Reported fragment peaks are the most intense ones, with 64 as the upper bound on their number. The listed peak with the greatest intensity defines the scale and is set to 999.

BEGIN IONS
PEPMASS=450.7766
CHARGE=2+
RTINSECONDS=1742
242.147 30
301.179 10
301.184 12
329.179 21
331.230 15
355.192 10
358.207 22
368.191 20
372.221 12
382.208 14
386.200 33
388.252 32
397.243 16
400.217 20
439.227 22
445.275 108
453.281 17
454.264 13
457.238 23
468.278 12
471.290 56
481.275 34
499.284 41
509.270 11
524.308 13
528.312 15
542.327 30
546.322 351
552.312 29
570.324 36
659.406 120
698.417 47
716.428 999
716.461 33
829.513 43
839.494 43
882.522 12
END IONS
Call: ALGLTGGLAK, very high
Modified residues: none; Chemical formula: C40H73N11O12; Monoisotopic mass: 899.5440 Da; Intensity explained: 79%; Cleavages seen: 7 of 9; From protein: Succinate--CoA ligase [ADP-forming] subunit beta (sucC, B8GYZ1); Residues: 176-185; Protein's organism: Caulobacter vibrioides; Measured neutral mass: 899.539 Da; Order taken from the database: L8-K10
Labelled peaks: 716.428: y8, 546.322: y6, 659.406: y7, 445.275: y5, 698.417: y8-H2O, 829.513: y9, 570.324: b7, 388.252: y4, 242.147: b3, 542.327: a7, 552.312: b7-H2O, 329.179: int GLTG, 331.230: y3, 528.312: y6-H2O

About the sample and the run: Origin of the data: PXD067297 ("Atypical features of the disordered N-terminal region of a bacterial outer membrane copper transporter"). The biological source of the sample is Caulobacter vibrioides NA1000. The digestion used trypsin. The spectra were recorded on timsTOF Pro.